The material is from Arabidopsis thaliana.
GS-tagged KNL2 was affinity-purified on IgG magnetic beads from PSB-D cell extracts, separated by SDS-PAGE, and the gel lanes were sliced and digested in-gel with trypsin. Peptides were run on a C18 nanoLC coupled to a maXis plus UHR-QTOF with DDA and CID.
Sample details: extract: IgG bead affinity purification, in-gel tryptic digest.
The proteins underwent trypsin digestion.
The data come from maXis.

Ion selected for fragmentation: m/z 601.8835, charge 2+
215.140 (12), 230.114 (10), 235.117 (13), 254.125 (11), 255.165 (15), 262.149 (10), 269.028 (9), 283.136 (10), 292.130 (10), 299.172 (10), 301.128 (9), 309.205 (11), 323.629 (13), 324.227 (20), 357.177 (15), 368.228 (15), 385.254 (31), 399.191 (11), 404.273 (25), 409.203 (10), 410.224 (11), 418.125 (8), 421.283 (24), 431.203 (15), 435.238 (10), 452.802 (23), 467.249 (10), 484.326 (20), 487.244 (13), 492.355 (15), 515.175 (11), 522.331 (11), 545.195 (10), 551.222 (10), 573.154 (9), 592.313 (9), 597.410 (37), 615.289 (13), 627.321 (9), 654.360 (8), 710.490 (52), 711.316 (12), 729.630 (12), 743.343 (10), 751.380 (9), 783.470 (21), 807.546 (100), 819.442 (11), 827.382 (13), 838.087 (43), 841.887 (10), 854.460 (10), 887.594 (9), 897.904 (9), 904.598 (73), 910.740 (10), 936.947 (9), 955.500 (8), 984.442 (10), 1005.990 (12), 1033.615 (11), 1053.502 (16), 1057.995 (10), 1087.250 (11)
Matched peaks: b3 299.172 | int. PLL 324.227 | y3-NH3 368.228 | y3 385.254 | y7 2+ 404.273 | int. LPPL 421.283 | y8 2+ 452.802 | y4 484.326 | y5 597.410 | y6 710.490 | y7 807.546 | y8 904.598
Proposed sequence: ANLPPLLVPLR (confident)
Molecular formula: C57H99N15O13
Share of listed intensity explained: 42%
Backbone bonds with an ion: 6 of 10
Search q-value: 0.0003
Order not shown by the fragments: A1-L3, P9-R11